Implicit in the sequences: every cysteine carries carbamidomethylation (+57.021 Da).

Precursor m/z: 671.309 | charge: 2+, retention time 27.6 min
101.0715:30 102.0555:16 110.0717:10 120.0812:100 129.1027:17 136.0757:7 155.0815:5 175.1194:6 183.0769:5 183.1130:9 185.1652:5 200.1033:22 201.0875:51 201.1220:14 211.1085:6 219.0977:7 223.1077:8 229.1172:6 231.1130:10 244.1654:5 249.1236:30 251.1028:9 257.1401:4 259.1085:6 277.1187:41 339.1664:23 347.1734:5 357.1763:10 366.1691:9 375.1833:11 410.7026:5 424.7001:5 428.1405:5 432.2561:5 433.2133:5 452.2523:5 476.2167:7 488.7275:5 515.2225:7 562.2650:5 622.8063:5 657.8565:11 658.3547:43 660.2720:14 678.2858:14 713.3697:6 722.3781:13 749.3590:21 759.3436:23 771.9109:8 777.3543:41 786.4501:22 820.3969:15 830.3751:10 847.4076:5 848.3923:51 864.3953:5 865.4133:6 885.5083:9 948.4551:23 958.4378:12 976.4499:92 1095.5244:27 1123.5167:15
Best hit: EGGRDYVAQFEA
Confidence: near certain, 99%
Competing matches: none found
Formula: C58H84N16O21
Bond coverage: 6 of 11
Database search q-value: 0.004
Termini: one end was not made by the enzyme
Order taken from the database: E1-D5, E11-A12
Explained peaks:
101.0715 30 imm(Q)
102.0555 16 a1
110.0717 10 unknown
120.0812 100 imm(F)
129.1027 17 unknown
136.0757 7 imm(Y)
155.0815 5 unknown
175.1194 6 unknown
183.0769 5 unknown
183.1130 9 unknown
185.1652 5 unknown
200.1033 22 int AQ
201.0875 51 y2-H2O
201.1220 14 unknown
211.1085 6 unknown
219.0977 7 y2
223.1077 8 unknown
229.1172 6 unknown
231.1130 10 unknown
244.1654 5 unknown
249.1236 30 int FE-CO
251.1028 9 unknown
257.1401 4 unknown
259.1085 6 int FE-H2O
277.1187 41 int FE
339.1664 23 unknown
347.1734 5 int AQF
357.1763 10 unknown
366.1691 9 y3
375.1833 11 unknown
410.7026 5 unknown
424.7001 5 b8^2
428.1405 5 unknown
432.2561 5 unknown
433.2133 5 unknown
452.2523 5 unknown
476.2167 7 y4-H2O
488.7275 5 b9^2
515.2225 7 b5
562.2650 5 b10^2
622.8063 5 unknown
657.8565 11 unknown
658.3547 43 unknown
660.2720 14 b6-H2O
678.2858 14 b6
713.3697 6 unknown
722.3781 13 unknown
749.3590 21 a7
759.3436 23 b7-H2O
771.9109 8 unknown
777.3543 41 b7
786.4501 22 unknown
820.3969 15 a8
830.3751 10 b8-H2O
847.4076 5 unknown
848.3923 51 b8
864.3953 5 unknown
865.4133 6 unknown
885.5083 9 unknown
948.4551 23 a9
958.4378 12 b9-H2O
976.4499 92 b9
1095.5244 27 a10
1123.5167 15 b10

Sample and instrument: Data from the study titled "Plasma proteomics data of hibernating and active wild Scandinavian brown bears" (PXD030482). The material is from Ursus arctos arctos. Sample details: material: blood plasma (EDTA); extract: 50K MWCO filter permeate. Digested with trypsin. Acquired on Q Exactive HF with HCD.